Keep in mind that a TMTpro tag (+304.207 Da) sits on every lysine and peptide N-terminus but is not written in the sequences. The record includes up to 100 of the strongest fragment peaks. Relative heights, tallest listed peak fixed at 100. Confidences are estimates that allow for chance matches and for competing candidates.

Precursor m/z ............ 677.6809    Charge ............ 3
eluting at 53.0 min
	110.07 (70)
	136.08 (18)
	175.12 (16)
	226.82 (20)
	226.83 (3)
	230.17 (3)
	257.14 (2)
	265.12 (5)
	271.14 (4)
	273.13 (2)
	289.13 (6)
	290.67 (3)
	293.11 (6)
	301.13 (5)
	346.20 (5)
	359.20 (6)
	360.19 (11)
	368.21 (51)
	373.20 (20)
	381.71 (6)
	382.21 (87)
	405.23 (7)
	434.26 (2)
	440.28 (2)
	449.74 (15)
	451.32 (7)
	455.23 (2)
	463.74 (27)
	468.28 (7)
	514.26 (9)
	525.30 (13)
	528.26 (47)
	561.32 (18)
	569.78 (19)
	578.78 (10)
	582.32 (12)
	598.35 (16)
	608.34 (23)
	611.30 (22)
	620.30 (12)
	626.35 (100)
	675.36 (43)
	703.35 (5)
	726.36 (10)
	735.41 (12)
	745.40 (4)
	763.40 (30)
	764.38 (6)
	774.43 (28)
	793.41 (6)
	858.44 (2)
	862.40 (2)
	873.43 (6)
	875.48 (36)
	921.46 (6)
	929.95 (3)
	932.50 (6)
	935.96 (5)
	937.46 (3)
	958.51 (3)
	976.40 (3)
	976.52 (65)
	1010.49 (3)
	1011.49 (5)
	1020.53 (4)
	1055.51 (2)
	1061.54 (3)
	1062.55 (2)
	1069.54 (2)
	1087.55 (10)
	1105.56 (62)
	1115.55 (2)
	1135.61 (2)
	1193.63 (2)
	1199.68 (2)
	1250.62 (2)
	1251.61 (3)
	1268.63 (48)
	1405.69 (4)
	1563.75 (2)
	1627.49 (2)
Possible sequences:
1) YGTHYETTVNGVVMR [99%]
Molecular formula: C83[13C]7H140N22[15N]2O27S | Monoisotopic mass: 2030.0216 Da | Precursor mass error: -0.4 ppm | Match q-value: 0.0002 | Protein: Putative cytochrome B subunit (sdhC, Q6MRQ1) | Protein positions: 126-140 | Species: Bdellovibrio bacteriovorus | Measured neutral mass: 2030.021 Da
Fragment ions: [(110.07, "imm. H"), (136.08, "imm. Y"), (175.12, "y1"), (265.12, "int YE-CO"), (271.14, "int VNG"), (273.13, "int HY-CO"), (289.13, "y2-NH3"), (293.11, "int YE"), (301.13, "int HY"), (373.20, "b4-H2O 2+"), (382.21, "b4 2+"), (405.23, "y3"), (440.28, "a1"), (463.74, "b5 2+"), (468.28, "b1"), (525.30, "b2"), (528.26, "b6 2+"), (561.32, "y5"), (569.78, "b7-H2O 2+"), (578.78, "b7 2+"), (598.35, "a3"), (608.34, "b3-H2O"), (620.30, "b8-H2O 2+"), (626.35, "b3"), (675.36, "y6"), (703.35, "y12 2+"), (735.41, "a4"), (745.40, "b4-H2O"), (763.40, "b4"), (764.38, "b11 2+"), (774.43, "y7"), (858.44, "y8-NH3"), (875.48, "y8"), (958.51, "y9-H2O"), (976.52, "y9"), (1055.51, "b6"), (1087.55, "y10-H2O"), (1105.56, "y10"), (1250.62, "y11-H2O"), (1251.61, "y11-NH3"), (1268.63, "y11"), (1405.69, "y12"), (1563.75, "y14")]

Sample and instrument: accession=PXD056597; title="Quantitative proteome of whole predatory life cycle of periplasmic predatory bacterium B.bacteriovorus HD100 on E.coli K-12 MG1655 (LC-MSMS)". Sample from Bdellovibrio bacteriovorus HD100. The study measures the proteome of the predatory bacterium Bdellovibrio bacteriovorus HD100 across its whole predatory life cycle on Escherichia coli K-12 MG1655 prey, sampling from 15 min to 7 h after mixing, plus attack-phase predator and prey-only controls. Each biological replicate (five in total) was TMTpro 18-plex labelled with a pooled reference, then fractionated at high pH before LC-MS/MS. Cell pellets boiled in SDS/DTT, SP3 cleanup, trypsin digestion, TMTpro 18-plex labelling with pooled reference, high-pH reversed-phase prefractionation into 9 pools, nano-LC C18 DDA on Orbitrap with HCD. Recorded for this sample: strain: HD100 and K-12 MG1655; material: cell pellet; genotype: wild type; medium: Ca/HEPES buffer. The peptides come from proteins digested with trypsin. Tandem mass spectra were obtained on Orbitrap Fusion Lumos.